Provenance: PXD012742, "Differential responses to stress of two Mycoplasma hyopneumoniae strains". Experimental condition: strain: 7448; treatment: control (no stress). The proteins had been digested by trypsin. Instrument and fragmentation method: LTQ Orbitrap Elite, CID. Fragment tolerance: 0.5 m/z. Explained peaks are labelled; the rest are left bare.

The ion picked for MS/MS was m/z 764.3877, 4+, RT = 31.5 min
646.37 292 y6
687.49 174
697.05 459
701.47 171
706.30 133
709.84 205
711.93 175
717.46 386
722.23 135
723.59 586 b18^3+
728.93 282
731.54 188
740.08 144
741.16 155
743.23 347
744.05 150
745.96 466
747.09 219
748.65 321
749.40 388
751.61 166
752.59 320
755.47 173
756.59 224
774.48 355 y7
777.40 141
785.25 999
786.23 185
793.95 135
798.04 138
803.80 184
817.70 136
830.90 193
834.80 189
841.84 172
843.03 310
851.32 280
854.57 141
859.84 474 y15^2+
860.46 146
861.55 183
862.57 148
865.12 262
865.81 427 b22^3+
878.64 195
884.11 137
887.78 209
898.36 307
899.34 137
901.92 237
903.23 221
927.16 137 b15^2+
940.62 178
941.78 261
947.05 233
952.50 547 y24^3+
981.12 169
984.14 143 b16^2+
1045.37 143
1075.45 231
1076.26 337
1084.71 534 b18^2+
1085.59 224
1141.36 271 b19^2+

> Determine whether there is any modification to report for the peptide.
No reportable modification.

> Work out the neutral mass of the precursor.
Taking the proton mass 1.00728 off the m/z and then multiplying by 4 gives 3053.522 Da.

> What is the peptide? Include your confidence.
ISYLENKFNDLEEEKNNSIQNAVSQK
Chance of being right: 0.99

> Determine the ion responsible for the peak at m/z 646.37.
The ion y6 gives the peak at m/z 646.37; it corresponds to the last 6 residues (NAVSQK), charge 1+.

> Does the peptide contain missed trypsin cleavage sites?
2, namely after K7 and K15.

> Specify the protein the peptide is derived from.
DUF2130 domain-containing protein (MHJ_0091, Q4AAN6, Mesomycoplasma hyopneumoniae), residues 187 to 212.